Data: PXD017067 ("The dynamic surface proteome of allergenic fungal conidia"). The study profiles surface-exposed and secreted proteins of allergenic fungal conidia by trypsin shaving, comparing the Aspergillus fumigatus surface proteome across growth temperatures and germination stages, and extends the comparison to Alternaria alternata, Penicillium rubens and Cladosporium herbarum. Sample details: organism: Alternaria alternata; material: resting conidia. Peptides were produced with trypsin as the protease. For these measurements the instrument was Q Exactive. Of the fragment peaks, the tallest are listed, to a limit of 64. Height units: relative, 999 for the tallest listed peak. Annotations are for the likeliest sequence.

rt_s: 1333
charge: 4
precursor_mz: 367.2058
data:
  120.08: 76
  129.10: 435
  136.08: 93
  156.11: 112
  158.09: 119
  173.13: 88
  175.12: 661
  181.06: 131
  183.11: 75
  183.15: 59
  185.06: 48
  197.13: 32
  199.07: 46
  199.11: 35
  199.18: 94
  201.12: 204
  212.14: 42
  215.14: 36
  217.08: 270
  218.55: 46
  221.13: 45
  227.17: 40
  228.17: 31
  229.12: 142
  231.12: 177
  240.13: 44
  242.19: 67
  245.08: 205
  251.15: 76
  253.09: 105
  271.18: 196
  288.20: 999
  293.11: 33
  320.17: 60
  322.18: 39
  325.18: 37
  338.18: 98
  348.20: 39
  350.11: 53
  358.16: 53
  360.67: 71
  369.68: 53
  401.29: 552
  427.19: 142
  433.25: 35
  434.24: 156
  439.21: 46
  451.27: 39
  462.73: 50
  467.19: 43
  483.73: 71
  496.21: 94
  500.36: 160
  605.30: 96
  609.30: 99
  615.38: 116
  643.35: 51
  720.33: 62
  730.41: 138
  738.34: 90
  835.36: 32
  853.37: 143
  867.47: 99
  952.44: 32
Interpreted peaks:
y1-NH3	158.09
y1	175.12
internal IL-CO	199.18
a2	201.12
internal DE-CO	217.08
internal IL	227.17
b2	229.12
internal LK	242.19
internal DE	245.08
internal HD	253.09
y2-NH3	271.18
y2	288.20
b3	358.16
y3	401.29
y7++	434.24
internal HDDV	467.19
b8++	483.73
internal KHDD	496.21
y4	500.36
y5	615.38
y6	730.41
y7	867.47
Possible sequences:
* IDELKHDDVILR (0.50)
* IDELKHDDVLLR (0.50)
Mass alone cannot separate the I and L versions.
Precursor neutral mass: 1464.794 Da